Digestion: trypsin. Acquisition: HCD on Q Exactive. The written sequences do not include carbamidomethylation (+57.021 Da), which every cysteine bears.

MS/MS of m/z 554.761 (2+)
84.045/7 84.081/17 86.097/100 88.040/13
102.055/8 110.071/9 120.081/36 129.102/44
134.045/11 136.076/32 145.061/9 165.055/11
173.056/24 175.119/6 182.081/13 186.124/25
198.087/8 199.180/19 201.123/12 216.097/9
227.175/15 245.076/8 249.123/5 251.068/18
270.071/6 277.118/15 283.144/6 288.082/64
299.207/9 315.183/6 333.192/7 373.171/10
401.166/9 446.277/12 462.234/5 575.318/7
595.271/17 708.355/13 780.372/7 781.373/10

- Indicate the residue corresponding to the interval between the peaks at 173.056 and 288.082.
  The gap is 115.026, which matches aspartate (D), residue mass 115.027.

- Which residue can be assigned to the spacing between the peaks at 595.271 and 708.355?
  It works out to 113.084, which fits leucine or isoleucine (L/I) (residue mass 113.084).

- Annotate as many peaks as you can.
  imm. L/I	86.097
b3	288.082
imm. F	120.081
int(GK)	186.124
b2	173.056
int(IL-CO)	199.180
imm. K-NH3	84.081
y5	595.271
int(FE)	277.118
int(IL)	227.175
a1	88.040
y6	708.355
int(LGKF)	446.277
y1	134.045
a4	373.171
b4	401.166
a2	145.061
int(LGK)	299.207
imm. E	102.055
y2-H2O	245.076
imm. E-H2O	84.045
int(GKF)	333.192
b3-H2O	270.071
int(GKFE)	462.234
int(FE-CO)	249.123

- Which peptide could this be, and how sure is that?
  DGDILGKFED (99%)

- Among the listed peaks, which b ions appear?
  b2, b3 and b4.

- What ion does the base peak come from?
  What appears at m/z 86.097 is imm. L/I, namely the immonium ion of leucine or isoleucine.

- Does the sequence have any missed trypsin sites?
  Yes, 1; the enzyme did not cut after K7.